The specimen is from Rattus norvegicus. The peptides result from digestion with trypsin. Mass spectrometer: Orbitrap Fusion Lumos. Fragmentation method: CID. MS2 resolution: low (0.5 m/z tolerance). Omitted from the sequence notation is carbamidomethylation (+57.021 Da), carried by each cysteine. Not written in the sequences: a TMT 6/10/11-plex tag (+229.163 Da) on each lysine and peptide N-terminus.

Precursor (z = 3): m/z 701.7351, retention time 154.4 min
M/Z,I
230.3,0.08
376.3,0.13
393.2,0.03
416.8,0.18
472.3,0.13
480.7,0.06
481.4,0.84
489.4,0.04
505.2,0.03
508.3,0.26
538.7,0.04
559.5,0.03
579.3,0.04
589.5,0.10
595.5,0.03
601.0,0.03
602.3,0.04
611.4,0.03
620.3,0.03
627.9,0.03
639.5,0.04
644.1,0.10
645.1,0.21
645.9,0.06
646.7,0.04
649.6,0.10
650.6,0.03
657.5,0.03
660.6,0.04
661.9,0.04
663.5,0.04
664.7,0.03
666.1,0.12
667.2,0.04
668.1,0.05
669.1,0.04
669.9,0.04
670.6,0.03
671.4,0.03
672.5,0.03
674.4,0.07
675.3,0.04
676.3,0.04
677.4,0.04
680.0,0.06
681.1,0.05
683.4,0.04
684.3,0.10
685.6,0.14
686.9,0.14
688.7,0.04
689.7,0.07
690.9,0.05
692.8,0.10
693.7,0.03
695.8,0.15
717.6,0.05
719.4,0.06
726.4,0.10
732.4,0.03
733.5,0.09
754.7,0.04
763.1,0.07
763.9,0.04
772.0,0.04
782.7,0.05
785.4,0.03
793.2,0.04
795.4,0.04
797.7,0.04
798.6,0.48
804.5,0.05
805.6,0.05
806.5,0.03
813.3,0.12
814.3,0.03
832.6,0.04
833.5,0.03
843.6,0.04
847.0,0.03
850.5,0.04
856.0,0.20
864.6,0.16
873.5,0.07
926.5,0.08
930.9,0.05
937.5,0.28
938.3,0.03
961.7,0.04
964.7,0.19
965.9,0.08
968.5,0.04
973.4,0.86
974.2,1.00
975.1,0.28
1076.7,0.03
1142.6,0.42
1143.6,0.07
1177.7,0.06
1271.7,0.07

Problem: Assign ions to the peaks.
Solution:
376.3  y1
393.2  b1
416.8  y3(2+)
481.4  y4(2+)
508.3  b2
579.3  b3
589.5  y6(2+)
695.8  precursor-H2O(3+)
719.4  y8(2+)
733.5  y2
763.1  y9(2+)
795.4  b5-H2O
798.6  y10(2+)
813.3  b5
814.3  b5+i
832.6  y3
864.6  b11(2+)
926.5  b6
961.7  y4
1076.7  y5
1142.6  b8
1143.6  b8+i
1177.7  y6
1271.7  b9

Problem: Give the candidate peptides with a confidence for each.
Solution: YDASFITDEVKK - 0.99

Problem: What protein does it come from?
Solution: Microsomal triglyceride transfer protein large subunit (Mttp, D4A1W8), residues 511 to 522.

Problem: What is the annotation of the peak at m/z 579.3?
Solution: m/z 579.3 is due to b3, that is, the first 3 residues (YDA), charge 1+.